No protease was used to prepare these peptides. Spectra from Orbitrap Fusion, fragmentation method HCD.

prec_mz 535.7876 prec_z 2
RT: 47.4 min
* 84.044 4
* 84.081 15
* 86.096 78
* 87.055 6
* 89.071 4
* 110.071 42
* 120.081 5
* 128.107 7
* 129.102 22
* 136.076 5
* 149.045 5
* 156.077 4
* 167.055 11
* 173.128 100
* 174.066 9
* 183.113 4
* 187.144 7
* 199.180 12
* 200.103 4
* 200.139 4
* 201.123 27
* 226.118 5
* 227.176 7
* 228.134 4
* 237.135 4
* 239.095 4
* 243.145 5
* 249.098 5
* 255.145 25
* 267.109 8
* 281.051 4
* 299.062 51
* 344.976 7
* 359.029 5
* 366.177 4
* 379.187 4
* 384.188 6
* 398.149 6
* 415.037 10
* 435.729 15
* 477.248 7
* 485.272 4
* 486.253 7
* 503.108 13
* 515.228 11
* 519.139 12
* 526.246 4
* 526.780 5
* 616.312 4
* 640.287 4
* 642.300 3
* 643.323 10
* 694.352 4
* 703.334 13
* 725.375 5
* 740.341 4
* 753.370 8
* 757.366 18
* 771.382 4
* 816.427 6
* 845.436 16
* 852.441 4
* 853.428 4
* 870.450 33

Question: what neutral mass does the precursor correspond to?
1069.561 Da, where the mass equals 2 times (m/z − 1.00728).

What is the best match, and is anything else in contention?
SILNKMEHV
Confidence: high

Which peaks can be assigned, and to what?
- imm. E-H2O, 84.044
- imm. K-NH3, 84.081
- imm. L/I, 86.096
- imm. N, 87.055
- imm. H, 110.071
- a2, 173.128
- b2-H2O, 183.113
- int(IL-CO), 199.180
- int(LN-CO), 200.139
- b2, 201.123
- int(IL), 227.176
- int(LN), 228.134
- y2-H2O, 237.135
- int(NK), 243.145
- int(EH-H2O), 249.098
- y2, 255.145
- int(EH), 267.109
- y3-H2O, 366.177
- y6(2+), 379.187
- y3, 384.188
- int(MEH), 398.149
- y7(2+), 435.729
- b8(2+), 477.248
- y4, 515.228
- int(KMEH), 526.246
- parent-H2O(2+), 526.780
- y5, 643.323
- y6-NH3, 740.341
- y6, 757.366
- b7, 816.427
- y7-H2O, 852.441
- y7-NH3, 853.428
- y7, 870.450